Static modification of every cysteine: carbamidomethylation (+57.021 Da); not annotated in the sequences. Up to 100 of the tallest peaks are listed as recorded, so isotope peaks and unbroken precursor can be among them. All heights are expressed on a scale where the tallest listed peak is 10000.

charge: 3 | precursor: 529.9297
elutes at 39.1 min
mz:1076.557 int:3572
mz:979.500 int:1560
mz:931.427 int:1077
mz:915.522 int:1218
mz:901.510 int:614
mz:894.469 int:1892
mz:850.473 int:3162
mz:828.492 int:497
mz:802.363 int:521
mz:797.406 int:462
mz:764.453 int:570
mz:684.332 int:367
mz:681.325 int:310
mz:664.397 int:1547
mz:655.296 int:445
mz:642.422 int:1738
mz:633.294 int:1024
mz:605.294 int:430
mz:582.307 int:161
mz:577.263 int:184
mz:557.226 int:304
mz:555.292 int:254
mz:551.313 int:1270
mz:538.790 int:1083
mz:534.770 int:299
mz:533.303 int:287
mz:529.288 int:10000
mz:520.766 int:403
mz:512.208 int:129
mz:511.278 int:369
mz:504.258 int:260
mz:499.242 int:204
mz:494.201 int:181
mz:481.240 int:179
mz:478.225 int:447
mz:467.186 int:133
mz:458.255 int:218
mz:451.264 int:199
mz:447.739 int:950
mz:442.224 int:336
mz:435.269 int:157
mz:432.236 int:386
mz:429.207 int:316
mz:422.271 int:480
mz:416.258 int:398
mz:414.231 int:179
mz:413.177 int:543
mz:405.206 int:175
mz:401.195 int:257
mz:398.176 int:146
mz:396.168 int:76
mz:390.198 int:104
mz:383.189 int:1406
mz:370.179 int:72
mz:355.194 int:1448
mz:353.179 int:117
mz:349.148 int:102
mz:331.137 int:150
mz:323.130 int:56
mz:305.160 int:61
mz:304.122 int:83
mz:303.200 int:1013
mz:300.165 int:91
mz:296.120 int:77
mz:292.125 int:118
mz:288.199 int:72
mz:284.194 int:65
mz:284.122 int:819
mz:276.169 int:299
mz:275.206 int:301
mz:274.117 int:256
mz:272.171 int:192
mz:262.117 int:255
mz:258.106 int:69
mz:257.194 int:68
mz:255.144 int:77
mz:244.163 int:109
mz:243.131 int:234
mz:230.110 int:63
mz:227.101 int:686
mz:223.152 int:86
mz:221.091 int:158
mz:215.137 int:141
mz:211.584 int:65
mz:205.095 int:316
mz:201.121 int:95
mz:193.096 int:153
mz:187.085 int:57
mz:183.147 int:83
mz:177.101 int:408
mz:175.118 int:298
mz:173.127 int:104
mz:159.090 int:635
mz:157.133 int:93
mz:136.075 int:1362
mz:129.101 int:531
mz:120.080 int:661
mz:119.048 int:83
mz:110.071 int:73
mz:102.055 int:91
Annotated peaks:
275.206: y2
422.271: y3
551.313: y4
664.397: y5
850.473: y6
979.500: y7
1076.557: y8
538.790: y8++
582.307: y9++
221.091: b2
512.208: b5
129.101: y1-H2O
257.194: y2-H2O
533.303: y4-H2O
494.201: b5-H2O
193.096: a2
262.117: int(GFG)
274.117: int(FGS-H2O)
292.125: int(FGS)
349.148: int(GFGS)
390.198: int(LEF)
413.177: int(PEW)
429.207: int(EWL)
102.055: Imm-E
120.080: Imm-F
136.075: Imm-Y
159.090: Imm-W
Candidates, best first:
1. YGFGSPEWLEFKK [high, 99%]
Chemical formula: C78H106N16O20 | Calculated monoisotopic mass: 1586.7769 Da | Mass error: -6.1 ppm | Share of listed intensity explained: 34% | Backbone bonds with an ion: 9 of 12 | From protein: Glutathione S-transferase (PPAR00522_LOCUS2327, A0A7S0ULC7) | Location: 33-45

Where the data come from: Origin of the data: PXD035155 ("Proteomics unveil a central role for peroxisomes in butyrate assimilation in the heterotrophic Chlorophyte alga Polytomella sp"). Origin (species): Polytomella sp. SAG 198.80. The sample: strain: SAG 198.80; material: cells; medium: HAP medium with acetate (1 gC/L); time: exponential growth phase. Cleaved with trypsin. Data acquired on Q Exactive HF.